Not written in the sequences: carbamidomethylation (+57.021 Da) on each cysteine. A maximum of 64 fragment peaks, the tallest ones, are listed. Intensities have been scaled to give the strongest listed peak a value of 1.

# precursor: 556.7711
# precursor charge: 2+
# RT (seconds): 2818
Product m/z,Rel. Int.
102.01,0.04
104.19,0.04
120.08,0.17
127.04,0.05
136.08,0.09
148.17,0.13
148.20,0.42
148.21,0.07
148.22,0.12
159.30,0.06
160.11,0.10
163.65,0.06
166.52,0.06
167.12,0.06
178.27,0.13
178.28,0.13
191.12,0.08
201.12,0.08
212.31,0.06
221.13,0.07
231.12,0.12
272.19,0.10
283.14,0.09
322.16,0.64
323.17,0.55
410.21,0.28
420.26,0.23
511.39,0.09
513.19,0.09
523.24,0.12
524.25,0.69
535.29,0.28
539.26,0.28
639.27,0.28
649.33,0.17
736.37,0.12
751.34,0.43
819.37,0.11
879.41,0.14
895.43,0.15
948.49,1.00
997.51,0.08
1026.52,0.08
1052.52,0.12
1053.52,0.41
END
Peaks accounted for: [(539.26, "y4"), (751.34, "y6"), (322.16, "z2"), (523.24, "z4"), (948.49, "c8"), (323.17, "z2+1"), (410.21, "z3+1"), (524.25, "z4+1"), (639.27, "z5+1"), (231.12, "b2-18"), (221.13, "a2"), (120.08, "imm. F"), (136.08, "imm. Y")]
Interpretation: FTIPDNSRY - 99%
Mods: none
Intensity explained: 55%
Backbone bonds with an ion: 4 of 8
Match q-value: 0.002
Residues whose order the peaks leave open: F1-I3, P4-D5, N6-S7

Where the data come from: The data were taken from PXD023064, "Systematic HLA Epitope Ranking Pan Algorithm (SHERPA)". The sample analysed here came from Homo sapiens. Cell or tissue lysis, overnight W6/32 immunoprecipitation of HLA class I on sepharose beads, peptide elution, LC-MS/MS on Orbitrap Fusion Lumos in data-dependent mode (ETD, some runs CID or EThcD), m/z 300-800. Enzyme field: none; sample not digested. Recorded with EThcD fragmentation (instrument: Orbitrap Fusion Lumos).